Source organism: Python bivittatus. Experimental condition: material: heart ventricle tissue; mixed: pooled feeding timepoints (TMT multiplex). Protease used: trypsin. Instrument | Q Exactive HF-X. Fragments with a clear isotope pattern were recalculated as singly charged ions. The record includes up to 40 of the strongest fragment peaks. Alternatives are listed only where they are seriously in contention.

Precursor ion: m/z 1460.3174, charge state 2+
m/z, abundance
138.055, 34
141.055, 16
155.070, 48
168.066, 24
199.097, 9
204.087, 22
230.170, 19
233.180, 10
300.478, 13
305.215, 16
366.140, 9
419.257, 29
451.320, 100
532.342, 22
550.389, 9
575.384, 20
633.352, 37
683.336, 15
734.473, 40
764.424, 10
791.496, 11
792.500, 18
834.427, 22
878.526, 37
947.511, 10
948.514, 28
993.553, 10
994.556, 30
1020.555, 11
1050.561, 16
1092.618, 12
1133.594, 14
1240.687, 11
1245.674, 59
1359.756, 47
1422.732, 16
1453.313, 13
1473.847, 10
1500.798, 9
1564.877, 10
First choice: (+304.21)-NVDSNLANLILNEIVDSGPSVK(+304.21) (confidence 99%)
Modified residues: a TMTpro tag on the N-terminus and a TMTpro tag on K22
Calculated monoisotopic mass: 2918.6210 Da
Mass error: -0.3 ppm
Matched intensity: 44%
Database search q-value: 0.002
Source protein: Spastin (SPAST, A0A9F2WCK7)
Position in protein: 310-331
Measured neutral mass: 2918.620 Da
Order not shown by the fragments: V2-D3, S4-N5, A7-L9, I10-I14, P19-S20
Fragment matches: 305.215 = intact tag, 419.257 = b1, 451.320 = y1, 550.389 = y2, 633.352 = b3, 734.473 = y4, 791.496 = y5, 834.427 = b5, 878.526 = y6, 947.511 = b6, 993.553 = y7, 1092.618 = y8, 1245.674 = b9